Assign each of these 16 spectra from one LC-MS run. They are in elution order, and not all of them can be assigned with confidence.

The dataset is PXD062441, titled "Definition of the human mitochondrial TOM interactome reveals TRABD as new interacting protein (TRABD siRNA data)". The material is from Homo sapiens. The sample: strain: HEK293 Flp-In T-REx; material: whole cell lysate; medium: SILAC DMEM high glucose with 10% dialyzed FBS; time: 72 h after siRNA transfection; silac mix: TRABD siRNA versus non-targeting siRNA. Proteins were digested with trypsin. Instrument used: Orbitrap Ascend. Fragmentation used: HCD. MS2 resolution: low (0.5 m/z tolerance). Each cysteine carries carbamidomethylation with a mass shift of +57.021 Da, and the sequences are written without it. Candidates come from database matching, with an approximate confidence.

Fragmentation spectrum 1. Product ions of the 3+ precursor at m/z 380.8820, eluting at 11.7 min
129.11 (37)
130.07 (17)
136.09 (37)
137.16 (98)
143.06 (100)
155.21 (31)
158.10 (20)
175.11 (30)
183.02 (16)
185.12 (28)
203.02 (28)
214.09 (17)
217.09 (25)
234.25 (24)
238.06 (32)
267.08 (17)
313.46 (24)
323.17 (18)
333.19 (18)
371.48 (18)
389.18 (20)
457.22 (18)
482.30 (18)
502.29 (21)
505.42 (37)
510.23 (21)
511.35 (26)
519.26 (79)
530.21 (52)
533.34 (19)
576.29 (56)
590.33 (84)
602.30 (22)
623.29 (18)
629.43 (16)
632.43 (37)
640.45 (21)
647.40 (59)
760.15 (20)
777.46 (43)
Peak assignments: y1 = 155.21, y4 = 511.35, y5 = 640.45, y6 = 777.46, y6++ = 389.18, y7++ = 457.22, y1-H2O = 137.16, b6-H2O++ = 371.48
Peptide: LNK[Label:13C(6)15N(2)]HEENLK[Label:13C(6)15N(2)], 0.99
Calculated mass: 1139.6270 Da
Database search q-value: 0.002
Protein: Large ribosomal subunit protein uL29 (RPL35, P42766)

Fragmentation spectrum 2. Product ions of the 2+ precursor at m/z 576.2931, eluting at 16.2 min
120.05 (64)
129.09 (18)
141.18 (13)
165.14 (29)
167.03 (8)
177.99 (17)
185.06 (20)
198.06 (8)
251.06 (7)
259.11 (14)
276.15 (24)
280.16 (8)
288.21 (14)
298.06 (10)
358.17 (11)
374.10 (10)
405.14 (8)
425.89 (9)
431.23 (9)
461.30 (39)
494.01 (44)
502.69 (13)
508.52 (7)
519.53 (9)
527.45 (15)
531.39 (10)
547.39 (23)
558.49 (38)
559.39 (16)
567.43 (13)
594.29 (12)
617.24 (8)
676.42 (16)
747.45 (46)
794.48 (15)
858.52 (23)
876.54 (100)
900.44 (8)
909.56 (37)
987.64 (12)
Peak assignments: y4 = 547.39, y5 = 676.42, y6 = 747.45, y7 = 876.54, b2 = 276.15, b3 = 405.14, b7 = 900.44, y7-H2O = 858.52, y8-H2O++ = 494.01, b2-NH3 = 259.11, parent-H2O++ = 567.43
Peptide: FQEAEER[Label:13C(6)15N(4)]PK[Label:13C(6)15N(2)], 0.99
Calculated mass: 1150.5738 Da
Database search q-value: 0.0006
Protein: Heat shock protein 105 kDa (HSPH1, Q92598)

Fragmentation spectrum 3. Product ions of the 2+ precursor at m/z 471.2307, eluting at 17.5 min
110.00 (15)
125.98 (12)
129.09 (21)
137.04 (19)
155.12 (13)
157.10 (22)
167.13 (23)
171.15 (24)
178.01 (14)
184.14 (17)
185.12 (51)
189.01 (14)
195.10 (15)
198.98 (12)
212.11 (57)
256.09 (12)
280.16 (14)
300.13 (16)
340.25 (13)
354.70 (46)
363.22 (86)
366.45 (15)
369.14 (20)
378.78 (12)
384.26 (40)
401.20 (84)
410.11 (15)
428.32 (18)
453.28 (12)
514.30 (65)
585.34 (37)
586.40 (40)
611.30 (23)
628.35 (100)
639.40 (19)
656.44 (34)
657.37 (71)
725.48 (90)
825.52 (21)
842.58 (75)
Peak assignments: y1 = 185.12, y2 = 300.13, y3 = 401.20, y4 = 514.30, y5 = 628.35, y6 = 725.48, y6++ = 363.22, b4 = 428.32, y1-H2O = 167.13, y5-NH3 = 611.30, b4-H2O = 410.11, a2 = 189.01
Peptide: ESPNITDR[Label:13C(6)15N(4)], 0.99
Calculated mass: 940.4489 Da
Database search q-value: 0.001
Protein: Isoleucine--tRNA ligase, cytoplasmic (IARS1, P41252)

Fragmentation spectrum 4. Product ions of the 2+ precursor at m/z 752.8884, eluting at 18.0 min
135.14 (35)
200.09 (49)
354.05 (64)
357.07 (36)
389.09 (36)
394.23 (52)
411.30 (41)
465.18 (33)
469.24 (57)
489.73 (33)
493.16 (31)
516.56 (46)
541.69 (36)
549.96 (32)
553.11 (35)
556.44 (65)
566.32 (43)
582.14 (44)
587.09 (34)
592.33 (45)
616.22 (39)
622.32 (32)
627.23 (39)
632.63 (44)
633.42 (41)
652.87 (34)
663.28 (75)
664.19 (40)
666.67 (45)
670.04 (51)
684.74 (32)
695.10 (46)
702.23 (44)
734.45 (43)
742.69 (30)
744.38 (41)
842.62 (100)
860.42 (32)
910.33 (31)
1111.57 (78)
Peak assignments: y6 = 627.23, y8 = 842.62, y11 = 1111.57, y11++ = 556.44, b3 = 394.23, b6 = 663.28, a2 = 200.09, b6 isotope = 664.19
Peptide: NLR[Label:13C(6)15N(4)]PGDSQTAAQAR[Label:13C(6)15N(4)], 0.30; or something else, 0.70

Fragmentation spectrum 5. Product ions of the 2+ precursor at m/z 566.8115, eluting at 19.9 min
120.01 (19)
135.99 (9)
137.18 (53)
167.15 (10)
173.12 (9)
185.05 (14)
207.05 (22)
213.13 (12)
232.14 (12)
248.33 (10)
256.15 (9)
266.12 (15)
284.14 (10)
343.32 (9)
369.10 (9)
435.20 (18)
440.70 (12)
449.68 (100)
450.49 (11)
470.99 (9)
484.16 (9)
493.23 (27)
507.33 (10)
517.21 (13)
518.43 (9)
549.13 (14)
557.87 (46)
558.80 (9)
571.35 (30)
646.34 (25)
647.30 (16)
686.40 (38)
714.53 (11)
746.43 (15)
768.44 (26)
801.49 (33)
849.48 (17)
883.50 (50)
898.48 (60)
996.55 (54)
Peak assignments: y2 = 284.14, y6 = 768.44, y7 = 883.50, y8 = 996.55, b7 = 849.48, y1-H2O = 137.18, y2-H2O = 266.12, b2-H2O = 232.14, parent-H2O++ = 557.87
Peptide: K[Label:13C(6)15N(2)]LDLNQEEK[Label:13C(6)15N(2)], 0.99
Calculated mass: 1131.6107 Da
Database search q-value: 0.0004
Protein: DNA repair protein XRCC1 (XRCC1, P18887)

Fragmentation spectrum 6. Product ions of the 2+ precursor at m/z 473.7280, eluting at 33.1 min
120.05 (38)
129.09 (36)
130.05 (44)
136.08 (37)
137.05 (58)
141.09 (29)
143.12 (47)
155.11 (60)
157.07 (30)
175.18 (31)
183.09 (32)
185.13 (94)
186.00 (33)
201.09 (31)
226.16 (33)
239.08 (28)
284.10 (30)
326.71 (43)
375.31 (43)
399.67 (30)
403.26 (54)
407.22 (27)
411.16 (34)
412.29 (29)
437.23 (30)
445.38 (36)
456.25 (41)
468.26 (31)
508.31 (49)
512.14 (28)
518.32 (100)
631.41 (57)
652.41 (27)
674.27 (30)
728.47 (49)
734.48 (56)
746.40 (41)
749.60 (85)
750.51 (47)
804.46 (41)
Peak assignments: y1 = 185.13, y3 = 403.26, y4 = 518.32, y5 = 631.41, y6 = 746.40, b2 = 201.09, y2-NH3 = 239.08, b2-H2O = 183.09, b6-NH3 = 674.27, Imm-F = 120.05
Peptide: EADLDFAR[Label:13C(6)15N(4)], 0.99
Calculated mass: 945.4431 Da
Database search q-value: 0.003
Protein: Exocyst complex component 4 (EXOC4, Q96A65)

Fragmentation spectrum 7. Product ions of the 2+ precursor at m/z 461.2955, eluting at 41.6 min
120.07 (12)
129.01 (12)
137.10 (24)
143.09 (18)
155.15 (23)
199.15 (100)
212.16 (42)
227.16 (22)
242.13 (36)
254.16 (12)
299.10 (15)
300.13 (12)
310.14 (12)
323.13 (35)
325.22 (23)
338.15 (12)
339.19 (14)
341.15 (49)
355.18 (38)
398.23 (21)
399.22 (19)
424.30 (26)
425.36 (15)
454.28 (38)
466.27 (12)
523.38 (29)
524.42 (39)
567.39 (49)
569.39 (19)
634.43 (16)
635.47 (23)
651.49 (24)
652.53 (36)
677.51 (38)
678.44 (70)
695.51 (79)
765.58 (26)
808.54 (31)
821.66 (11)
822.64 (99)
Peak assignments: y1 = 155.15, y2 = 212.16, y3 = 341.15, y4 = 454.28, y5 = 567.39, y6 = 695.51, y7 = 808.54, b2 = 227.16, b3 = 355.18, y1-H2O = 137.10, b3-NH3 = 338.15, a2 = 199.15
Peptide: IIQLIEGK[Label:13C(6)15N(2)], 0.99
Calculated mass: 920.5786 Da
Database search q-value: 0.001
Protein: 3'(2'),5'-bisphosphate nucleotidase 1 (BPNT1, O95861)

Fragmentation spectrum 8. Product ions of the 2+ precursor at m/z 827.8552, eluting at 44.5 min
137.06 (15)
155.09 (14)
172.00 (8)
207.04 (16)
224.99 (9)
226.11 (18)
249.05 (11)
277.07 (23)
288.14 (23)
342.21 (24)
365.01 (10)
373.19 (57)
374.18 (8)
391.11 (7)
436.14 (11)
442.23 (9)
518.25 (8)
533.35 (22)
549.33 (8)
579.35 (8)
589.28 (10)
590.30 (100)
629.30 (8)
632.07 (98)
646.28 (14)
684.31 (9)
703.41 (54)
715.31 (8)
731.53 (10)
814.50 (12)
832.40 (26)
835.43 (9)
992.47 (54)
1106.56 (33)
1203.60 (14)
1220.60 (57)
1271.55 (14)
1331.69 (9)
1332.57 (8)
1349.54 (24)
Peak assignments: y1 = 155.09, y2 = 226.11, y3 = 373.19, y4 = 533.35, y5 = 590.30, y6 = 703.41, y7 = 832.40, y8 = 992.47, y9 = 1106.56, y10 = 1220.60, y11 = 1349.54, b5 = 549.33, y1-H2O = 137.06, y7-H2O = 814.50, y10-NH3 = 1203.60, y11-H2O = 1331.69, b3-H2O = 288.14, b6-NH3 = 646.28, y3 isotope = 374.18
Peptide: ASFENNCEIGCFAK[Label:13C(6)15N(2)], 0.99
Calculated mass: 1653.7007 Da
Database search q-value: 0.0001
Protein: Eukaryotic translation initiation factor 6 (EIF6, P56537)

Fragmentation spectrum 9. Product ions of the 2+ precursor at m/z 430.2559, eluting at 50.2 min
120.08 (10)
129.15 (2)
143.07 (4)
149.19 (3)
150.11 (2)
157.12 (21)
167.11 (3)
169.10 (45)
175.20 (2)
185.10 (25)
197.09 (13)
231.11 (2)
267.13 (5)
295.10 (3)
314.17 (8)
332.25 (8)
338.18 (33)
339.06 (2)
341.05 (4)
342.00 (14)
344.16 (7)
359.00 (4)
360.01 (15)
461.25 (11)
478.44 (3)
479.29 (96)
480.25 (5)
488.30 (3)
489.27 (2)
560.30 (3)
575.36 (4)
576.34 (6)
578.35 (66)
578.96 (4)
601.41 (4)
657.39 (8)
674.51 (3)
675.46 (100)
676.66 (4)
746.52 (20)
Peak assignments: y2 = 332.25, y3 = 479.29, y4 = 578.35, y5 = 675.46, y5++ = 338.18, y6 = 746.52, y2-H2O = 314.17, y3-H2O = 461.25, a2 = 157.12, y1 or b2 = 185.10, Imm-F = 120.08, y3 isotope = 480.25, y5 isotope = 676.66
Peptide: IAPVFFR[Label:13C(6)15N(4)], 0.99
Calculated mass: 858.4991 Da
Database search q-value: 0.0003
Protein: 3-hydroxyisobutyryl-CoA hydrolase, mitochondrial (HIBCH, Q6NVY1)

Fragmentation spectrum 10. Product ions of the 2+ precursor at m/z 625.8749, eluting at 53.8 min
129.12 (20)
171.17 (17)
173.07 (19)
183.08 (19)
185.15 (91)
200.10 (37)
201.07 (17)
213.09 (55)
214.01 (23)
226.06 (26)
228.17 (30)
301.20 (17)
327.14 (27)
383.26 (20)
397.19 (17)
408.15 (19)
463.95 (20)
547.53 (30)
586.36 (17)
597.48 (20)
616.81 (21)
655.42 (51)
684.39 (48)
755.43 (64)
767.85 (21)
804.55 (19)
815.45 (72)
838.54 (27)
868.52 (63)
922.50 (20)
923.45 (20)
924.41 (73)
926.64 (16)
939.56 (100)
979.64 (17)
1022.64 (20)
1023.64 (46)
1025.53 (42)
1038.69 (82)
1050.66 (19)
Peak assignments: y2 = 226.06, y5 = 597.48, y6 = 684.39, y7 = 755.43, y8 = 868.52, y9 = 939.56, y10 = 1038.69, b2 = 213.09, b4 = 383.26, b10 = 1025.53, y9-NH3 = 922.50, a2 = 185.15, parent-H2O++ = 616.81
Peptide: VLVALASEELAK[Label:13C(6)15N(2)], 0.99
Calculated mass: 1249.7373 Da
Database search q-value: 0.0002
Protein: Extended synaptotagmin-2 (ESYT2, A0FGR8)

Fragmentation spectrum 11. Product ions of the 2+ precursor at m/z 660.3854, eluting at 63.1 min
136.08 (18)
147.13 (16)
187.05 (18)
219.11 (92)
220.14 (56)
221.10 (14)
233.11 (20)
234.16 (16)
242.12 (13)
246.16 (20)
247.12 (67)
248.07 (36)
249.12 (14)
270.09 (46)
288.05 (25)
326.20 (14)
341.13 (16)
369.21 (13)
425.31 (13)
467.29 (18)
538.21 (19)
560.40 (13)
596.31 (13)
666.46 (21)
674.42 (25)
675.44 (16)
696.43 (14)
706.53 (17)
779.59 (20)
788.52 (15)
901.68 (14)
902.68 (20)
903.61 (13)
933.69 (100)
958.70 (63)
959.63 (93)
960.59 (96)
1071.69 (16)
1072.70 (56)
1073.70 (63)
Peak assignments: y8 = 933.69, b2 = 187.05, b3 = 288.05, b3-H2O = 270.09, b4-H2O = 369.21, y8++ or b5-NH3 = 467.29
Peptide: GETVPLDVLQIK[Label:13C(6)15N(2)], 0.30; or something else, 0.70

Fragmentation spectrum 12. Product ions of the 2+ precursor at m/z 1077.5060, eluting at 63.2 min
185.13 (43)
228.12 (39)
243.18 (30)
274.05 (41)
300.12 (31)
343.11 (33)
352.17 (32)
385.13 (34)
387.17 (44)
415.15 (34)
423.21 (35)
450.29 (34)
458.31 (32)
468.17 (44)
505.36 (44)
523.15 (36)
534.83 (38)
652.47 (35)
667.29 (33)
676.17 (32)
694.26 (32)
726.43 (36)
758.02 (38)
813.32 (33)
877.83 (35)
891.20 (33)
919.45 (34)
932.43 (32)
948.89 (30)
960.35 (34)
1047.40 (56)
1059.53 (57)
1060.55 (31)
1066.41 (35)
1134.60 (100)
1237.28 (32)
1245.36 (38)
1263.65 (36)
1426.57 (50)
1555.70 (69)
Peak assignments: y6 = 726.43, y7 = 813.32, y8 = 960.35, y9 = 1047.40, y10 = 1134.60, y11 = 1263.65, y12 = 1426.57, y13 = 1555.70, b3 = 300.12, a2 = 185.13
Peptide: IVSWLEYESSFSNEEAQK[Label:13C(6)15N(2)], 0.99
Calculated mass: 2153.0044 Da
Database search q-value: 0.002
Protein: Peptidyl-prolyl cis-trans isomerase FKBP4 (FKBP4, Q02790)

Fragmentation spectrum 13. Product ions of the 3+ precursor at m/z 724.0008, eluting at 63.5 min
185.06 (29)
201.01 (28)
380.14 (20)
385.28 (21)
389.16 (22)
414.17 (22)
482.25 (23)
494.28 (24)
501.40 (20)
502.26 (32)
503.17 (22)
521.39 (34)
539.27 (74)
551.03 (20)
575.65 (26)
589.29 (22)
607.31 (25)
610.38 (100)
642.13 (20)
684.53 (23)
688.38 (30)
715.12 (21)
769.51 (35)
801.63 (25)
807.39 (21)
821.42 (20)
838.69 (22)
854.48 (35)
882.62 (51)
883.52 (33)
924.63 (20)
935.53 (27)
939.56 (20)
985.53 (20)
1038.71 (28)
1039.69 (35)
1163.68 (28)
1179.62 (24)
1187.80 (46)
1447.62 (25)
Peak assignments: y1 = 185.06, y3 = 385.28, y4 = 482.25, y5 = 539.27, y6 = 610.38, y9 = 985.53, y10++ = 551.03, b3 = 380.14, b4 = 494.28, b5 = 607.31, b12 = 1447.62, y8-NH3 = 821.42, b5-H2O = 589.29, b7-NH3 or b14-H2O++ = 807.39
Peptide: EHINLGCDMDFDIAGPSIR[Label:13C(6)15N(4)], 0.99
Calculated mass: 2168.9858 Da
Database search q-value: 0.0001
Protein: Non-selective voltage-gated ion channel VDAC1 (VDAC1, P21796)

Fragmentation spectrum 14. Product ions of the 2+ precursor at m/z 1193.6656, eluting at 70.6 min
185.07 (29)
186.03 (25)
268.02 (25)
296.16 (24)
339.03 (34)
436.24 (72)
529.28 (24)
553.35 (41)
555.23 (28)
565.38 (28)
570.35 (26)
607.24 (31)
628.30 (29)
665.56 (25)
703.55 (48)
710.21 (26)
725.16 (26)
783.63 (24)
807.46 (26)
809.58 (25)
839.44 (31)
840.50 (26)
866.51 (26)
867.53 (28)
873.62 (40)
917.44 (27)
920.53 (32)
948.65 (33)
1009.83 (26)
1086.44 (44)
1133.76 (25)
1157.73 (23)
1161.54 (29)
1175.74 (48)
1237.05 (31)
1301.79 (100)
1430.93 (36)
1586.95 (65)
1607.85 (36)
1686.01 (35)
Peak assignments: y4 = 436.24, y7 = 703.55, y9 = 873.62, y13 = 1301.79, y14 = 1430.93, y16 = 1586.95, y17 = 1686.01, b5-H2O = 555.23, b8-H2O = 839.44, a2 = 185.07
Peptide: IVSWSQVGVEPSIMGIGPIPAIK[Label:13C(6)15N(2)], 0.90
Calculated mass: 2385.3221 Da
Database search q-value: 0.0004
Protein: Acetyl-CoA acetyltransferase, cytosolic (ACAT2, Q9BWD1)

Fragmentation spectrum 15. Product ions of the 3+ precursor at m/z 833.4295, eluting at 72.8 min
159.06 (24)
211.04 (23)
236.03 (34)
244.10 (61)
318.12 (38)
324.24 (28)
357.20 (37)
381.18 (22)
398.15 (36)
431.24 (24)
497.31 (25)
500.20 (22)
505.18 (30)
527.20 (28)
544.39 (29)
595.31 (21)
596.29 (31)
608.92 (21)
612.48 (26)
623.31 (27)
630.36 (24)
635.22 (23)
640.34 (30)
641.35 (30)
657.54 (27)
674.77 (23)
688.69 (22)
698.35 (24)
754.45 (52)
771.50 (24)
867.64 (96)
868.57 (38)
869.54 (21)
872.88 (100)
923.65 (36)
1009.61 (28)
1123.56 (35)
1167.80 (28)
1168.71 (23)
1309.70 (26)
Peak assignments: y3 = 398.15, y4 = 497.31, y8 = 1009.61, y15++ = 872.88, b5 = 641.35, b6 = 754.45, b12++ = 688.69, b16+++ = 630.36, y3-NH3 = 381.18, b2-H2O = 244.10, a4 = 500.20, b5-H2O or b11-H2O++ = 623.31
Peptide: NFEHLIPDAPELIHDFLVNEK[Label:13C(6)15N(2)], 0.90
Calculated mass: 2497.2733 Da
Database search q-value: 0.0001
Protein: Coatomer subunit beta (COPB1, P53618)

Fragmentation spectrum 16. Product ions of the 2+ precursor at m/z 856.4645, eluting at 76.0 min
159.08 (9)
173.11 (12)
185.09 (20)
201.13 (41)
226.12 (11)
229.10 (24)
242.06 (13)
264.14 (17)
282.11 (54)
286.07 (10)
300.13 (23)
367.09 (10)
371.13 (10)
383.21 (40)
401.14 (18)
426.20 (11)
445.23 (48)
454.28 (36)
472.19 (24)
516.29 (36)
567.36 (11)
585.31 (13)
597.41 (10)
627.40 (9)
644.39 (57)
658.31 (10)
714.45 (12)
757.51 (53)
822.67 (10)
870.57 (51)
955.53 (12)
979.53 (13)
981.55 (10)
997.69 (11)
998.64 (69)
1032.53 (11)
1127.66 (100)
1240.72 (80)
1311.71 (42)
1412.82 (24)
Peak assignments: y1 = 185.09, y3 = 445.23, y4 = 516.29, y5 = 644.39, y6 = 757.51, y7 = 870.57, y8 = 998.64, y9 = 1127.66, y10 = 1240.72, y11 = 1311.71, y12 = 1412.82, b2 = 229.10, b3 = 300.13, b4 = 401.14, b5 = 472.19, b6 = 585.31, b7 = 714.45, b9 = 955.53, y2-H2O = 264.14, y5-NH3 = 627.40, y8-NH3 = 981.55, b4-H2O = 383.21, b5-H2O = 454.28, b6-H2O = 567.36, a2 = 201.13, y2 or b3-H2O = 282.11
Peptide: DLATALEQLLQAYPR[Label:13C(6)15N(4)], 0.99
Calculated mass: 1710.9180 Da
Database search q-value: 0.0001
Protein: BH3-interacting domain death agonist (BID, P55957)